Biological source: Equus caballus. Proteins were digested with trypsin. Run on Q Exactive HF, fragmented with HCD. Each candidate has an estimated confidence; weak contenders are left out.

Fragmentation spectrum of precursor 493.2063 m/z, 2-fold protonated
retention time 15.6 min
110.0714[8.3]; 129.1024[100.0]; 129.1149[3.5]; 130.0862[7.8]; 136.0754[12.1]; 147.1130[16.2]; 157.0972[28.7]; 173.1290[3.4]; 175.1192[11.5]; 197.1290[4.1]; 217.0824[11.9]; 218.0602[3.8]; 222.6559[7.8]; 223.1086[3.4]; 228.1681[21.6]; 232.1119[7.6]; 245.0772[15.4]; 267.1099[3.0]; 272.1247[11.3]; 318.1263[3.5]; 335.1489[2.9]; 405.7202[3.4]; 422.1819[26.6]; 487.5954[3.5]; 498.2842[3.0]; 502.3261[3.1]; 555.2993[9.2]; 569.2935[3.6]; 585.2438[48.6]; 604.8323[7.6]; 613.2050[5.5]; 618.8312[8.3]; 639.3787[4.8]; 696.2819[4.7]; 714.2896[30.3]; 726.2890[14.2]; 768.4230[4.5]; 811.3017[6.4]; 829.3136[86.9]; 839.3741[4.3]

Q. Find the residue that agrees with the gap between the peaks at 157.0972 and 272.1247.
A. Measured gap 115.0275 versus residue mass 115.0269: a match to aspartate (D).

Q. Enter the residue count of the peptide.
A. Its length is 8 residues.

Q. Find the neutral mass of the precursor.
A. It comes to 984.398 Da, via (m/z − 1.00728) × 2.

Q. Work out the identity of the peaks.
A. a2 at 129.1024, imm R at 129.1149, imm Y at 136.0754, b2 at 157.0972, y1 at 175.1192, internal DE-CO at 217.0824, internal DE at 245.0772, b3 at 272.1247, y2-NH3 at 318.1263, y2 at 335.1489, y3 at 422.1819, y4 at 585.2438, y5-H2O at 696.2819, y5 at 714.2896, b7 at 811.3017, y6 at 829.3136

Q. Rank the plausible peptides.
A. GVDEYSC[+57.0215]R (0.99)